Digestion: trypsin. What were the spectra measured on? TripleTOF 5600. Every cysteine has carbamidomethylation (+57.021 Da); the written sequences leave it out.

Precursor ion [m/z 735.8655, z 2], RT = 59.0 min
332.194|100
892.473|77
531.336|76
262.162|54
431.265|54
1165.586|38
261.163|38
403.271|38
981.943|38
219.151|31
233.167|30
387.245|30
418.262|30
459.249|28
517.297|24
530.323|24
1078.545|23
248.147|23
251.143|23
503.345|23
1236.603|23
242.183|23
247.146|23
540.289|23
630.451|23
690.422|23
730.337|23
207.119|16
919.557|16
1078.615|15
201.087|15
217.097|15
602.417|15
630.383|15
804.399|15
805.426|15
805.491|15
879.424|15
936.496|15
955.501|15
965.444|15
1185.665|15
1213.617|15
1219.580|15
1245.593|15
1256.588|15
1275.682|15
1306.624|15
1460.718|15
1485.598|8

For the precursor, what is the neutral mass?
1469.716 Da, where the mass equals 2 times (m/z − 1.00728).

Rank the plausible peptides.
AYASWSDTSILTR (near certain, 99%)

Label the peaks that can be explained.
690.422 y(6), 805.426 y(7), 892.473 y(8), 1078.545 y(9), 1165.586 y(10), 1236.603 y(11), 1219.580 y(11)-NH3, 217.097 b(2)-H2O

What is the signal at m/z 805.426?
At m/z 805.426: y(7), corresponding to the last 7 residues (DTSILTR), charge 1+.

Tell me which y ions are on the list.
y6, y7, y8, y9, y10 and y11.

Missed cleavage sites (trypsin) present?
There are none.